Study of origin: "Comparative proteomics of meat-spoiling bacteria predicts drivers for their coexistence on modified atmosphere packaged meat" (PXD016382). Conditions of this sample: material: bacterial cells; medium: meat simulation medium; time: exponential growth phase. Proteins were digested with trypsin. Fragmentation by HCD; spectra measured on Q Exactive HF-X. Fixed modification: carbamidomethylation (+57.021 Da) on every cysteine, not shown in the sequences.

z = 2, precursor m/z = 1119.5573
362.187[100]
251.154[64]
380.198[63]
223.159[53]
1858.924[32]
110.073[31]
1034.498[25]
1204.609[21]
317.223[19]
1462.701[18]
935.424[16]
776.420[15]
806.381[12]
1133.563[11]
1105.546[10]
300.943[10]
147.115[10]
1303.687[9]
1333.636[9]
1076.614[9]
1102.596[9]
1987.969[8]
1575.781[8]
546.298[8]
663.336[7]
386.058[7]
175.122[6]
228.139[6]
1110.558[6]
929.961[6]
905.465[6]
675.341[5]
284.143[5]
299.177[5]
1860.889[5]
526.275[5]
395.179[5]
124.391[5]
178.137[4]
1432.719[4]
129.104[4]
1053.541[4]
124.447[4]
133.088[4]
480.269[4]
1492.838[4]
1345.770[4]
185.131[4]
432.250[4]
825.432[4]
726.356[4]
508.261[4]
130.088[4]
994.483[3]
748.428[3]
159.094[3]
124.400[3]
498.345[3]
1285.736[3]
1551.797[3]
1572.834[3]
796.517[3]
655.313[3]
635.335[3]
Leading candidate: HIEPWIEEAVVEMENDGIK
Confidence: 99%
Formula: C99H152N24O33S
Error: +14.6 ppm
Matched intensity: 83%
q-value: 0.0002
Species: Brochothrix thermosphacta
Observed mass: 2237.100 Da
Ions assigned: 362.187 b(3)-H2O, 251.154 b(2), 380.198 b(3), 223.159 a(2), 1858.924 y(16), 110.073 imm H, 1034.498 b(8), 1204.609 b(10), 317.223 y(3), 1462.701 y(13), 935.424 y(8), 776.420 b(6), 806.381 y(7), 1133.563 y(10), 1105.546 b(9), 147.115 y(1), 1303.687 b(11), 1333.636 y(12), 1987.969 y(17), 1575.781 y(14), 546.298 y(5), 663.336 b(5), 1110.558 p-H2O++, 929.961 y(16)++, 905.465 b(7), 675.341 y(6), 284.143 int. PW, 526.275 int. IEPW, 1432.719 b(12), 129.104 y(1)-H2O, 432.250 y(4), 726.356 int. PWIEEA, 130.088 y(1)-NH3, 994.483 y(17)++, 748.428 a(6), 159.094 imm W, 635.335 a(5)